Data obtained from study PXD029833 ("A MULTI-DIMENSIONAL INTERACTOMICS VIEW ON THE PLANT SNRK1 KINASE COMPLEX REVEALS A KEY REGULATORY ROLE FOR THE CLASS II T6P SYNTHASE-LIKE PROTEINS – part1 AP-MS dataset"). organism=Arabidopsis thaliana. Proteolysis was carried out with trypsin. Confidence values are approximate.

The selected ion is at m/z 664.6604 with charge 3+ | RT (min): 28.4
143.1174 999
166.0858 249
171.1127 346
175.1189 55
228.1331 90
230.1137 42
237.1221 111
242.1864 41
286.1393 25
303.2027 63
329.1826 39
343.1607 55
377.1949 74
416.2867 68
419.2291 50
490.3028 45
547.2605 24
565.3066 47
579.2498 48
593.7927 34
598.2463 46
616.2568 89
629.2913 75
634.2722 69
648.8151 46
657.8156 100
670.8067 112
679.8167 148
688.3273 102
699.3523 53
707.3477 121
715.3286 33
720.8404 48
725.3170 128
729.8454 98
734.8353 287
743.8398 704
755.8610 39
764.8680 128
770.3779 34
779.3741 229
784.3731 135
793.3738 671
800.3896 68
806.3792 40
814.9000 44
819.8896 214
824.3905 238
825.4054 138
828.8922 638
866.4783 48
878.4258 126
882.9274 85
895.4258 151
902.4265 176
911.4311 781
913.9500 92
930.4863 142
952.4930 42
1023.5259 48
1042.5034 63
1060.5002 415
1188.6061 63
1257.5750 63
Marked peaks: a2 = 143.1174, y1 = 166.0858, b2 = 171.1127, b3 = 228.1331, int(TQ) = 230.1137, y2 = 237.1221, int(LK) = 242.1864, int(LGD) = 286.1393, int(TQV) = 329.1826, b4 = 343.1607, b16-H2O^2 = 755.8610, b16^2 = 764.8680, b17-H2O^2 = 819.8896, y16^2 = 825.4054, b17^2 = 828.8922, b18^2 = 878.4258, y17^2 = 882.9274, y18-H2O^2 = 902.4265, y18^2 = 911.4311, b19^2 = 913.9500, y10-H2O = 1042.5034, y10 = 1060.5002, y11 = 1188.6061
Possible sequences:
* GLGDSSSSLKPSSSHTQVAF (confidence 0.99)
Intensity explained: 51%
Cleavages seen: 9 of 19
Source protein: Probable alpha,alpha-trehalose-phosphate synthase [UDP-forming] 8 (TPS8, Q0WUI9)
Taxon: Arabidopsis thaliana
Peptide ends: one end was not made by the enzyme